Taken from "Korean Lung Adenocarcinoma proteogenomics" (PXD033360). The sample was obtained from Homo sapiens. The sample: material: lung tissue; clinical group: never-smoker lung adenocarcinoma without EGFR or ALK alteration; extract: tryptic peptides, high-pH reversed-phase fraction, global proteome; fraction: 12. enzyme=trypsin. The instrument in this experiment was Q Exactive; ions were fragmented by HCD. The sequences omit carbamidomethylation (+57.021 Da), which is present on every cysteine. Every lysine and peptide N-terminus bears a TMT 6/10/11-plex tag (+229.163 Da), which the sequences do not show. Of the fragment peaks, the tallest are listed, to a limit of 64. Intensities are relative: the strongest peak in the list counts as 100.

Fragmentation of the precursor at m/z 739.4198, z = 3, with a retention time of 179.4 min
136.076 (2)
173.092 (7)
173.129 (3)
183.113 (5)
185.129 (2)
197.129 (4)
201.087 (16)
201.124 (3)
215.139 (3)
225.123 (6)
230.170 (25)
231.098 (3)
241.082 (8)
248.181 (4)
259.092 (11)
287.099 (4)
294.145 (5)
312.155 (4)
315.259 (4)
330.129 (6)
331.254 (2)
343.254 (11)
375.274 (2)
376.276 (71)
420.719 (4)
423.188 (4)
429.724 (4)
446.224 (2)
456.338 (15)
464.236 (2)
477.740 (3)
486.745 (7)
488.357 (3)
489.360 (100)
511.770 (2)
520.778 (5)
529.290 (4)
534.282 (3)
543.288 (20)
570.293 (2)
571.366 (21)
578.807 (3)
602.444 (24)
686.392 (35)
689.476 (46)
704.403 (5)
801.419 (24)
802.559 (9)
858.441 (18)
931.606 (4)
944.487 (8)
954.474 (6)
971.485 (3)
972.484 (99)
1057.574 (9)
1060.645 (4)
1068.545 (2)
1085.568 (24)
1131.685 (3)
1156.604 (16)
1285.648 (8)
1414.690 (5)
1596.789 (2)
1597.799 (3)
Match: LLDDN[Deamidated]GNIAEELSILK
Confidence in the match: 99%
Also possible: nothing close
Formula: C92[13C]8H168N20[15N]2O33
Precursor error: +1.0 ppm
Backbone bonds with an ion: 15 of 15
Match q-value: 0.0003
Source protein: Selenoprotein F (SELENOF, O60613)
Residues: 133-148
Fragment annotation:
376.276,y(1)
489.360,y(2)
602.444,y(3)
689.476,y(4)
802.559,y(5)
931.606,y(6)
1060.645,y(7)
1131.685,y(8)
343.254,b(1)
456.338,b(2)
571.366,b(3)
686.392,b(4)
801.419,b(5)
858.441,b(6)
972.484,b(7)
1085.568,b(8)
1156.604,b(9)
1285.648,b(10)
1414.690,b(11)
954.474,b(7)-H2O
1068.545,b(8)-NH3
1596.789,b(13)-H2O
315.259,a(1)
944.487,a(7)
1057.574,a(8)
173.092,AE-CO internal
173.129,LS-CO internal
183.113,LS-H2O internal
185.129,IA internal
201.087,AE internal
201.124,LS internal
231.098,EE-CO internal
241.082,EE-H2O internal
259.092,EE internal
287.099,N[Deamidated]GN internal
330.129,AEE internal
230.170,intact tag
1597.799,b(13)-H2O isotope